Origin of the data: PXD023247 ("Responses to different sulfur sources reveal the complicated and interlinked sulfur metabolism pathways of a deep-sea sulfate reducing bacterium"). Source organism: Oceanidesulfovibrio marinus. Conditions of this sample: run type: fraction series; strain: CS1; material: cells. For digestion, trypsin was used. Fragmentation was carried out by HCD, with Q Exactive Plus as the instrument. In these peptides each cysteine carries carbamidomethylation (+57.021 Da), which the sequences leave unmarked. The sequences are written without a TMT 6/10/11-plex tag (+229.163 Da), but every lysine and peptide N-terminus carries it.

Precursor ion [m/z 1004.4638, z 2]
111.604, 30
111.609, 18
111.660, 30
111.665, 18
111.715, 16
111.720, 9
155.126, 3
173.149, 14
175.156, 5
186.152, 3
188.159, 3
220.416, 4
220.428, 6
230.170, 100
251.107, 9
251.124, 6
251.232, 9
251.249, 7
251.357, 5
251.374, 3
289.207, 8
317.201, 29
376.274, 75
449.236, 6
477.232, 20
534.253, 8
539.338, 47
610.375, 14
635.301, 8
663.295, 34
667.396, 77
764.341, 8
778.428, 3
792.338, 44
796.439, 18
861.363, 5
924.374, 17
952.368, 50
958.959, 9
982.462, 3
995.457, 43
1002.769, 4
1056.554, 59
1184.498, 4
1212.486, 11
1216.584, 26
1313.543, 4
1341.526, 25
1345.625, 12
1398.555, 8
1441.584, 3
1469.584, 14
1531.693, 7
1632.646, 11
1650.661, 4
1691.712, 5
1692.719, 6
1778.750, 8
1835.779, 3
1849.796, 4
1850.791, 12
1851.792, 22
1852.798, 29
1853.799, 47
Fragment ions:
- y1 +K, 376.274
- y2 +Y, 539.338
- y3 +A, 610.375
- y4 +G, 667.396
- y5 +E, 796.439
- y7 +PY, 1056.554
- y8 +C, 1216.584
- y9 +E, 1345.625
- y11 +GE, 1531.693
- y12 +C, 1691.712
- b1 +S, 317.201
- b2 +C, 477.232
- b3 +G, 534.253
- b4 +E, 663.295
- b5 +E, 792.338
- b6 +C, 952.368
- b8 +PY, 1212.486
- b9 +E, 1341.526
- b10 +G, 1398.555
- b11 +A, 1469.584
- b12 +Y, 1632.646
- y5-H2O, 778.428
- a1, 289.207
- a2, 449.236
- a4, 635.301
- a5, 764.341
- a6, 924.374
- a11, 1441.584
- precursor-H2O++, 995.457
- cleaved tag, 230.170
- y12 13C, 1692.719
Candidate peptides:
#1 SCGEECPYEGAYK (99%)
Modified residues: only the fixed ones; Precursor error: +0.5 ppm; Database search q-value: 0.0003; Protein: Hydrogenase iron-sulfur subunit (DQK91_16365, A0A6P1ZGL7); Residues: 70-82; Organism: Oceanidesulfovibrio marinus; Precursor neutral mass: 2006.913 Da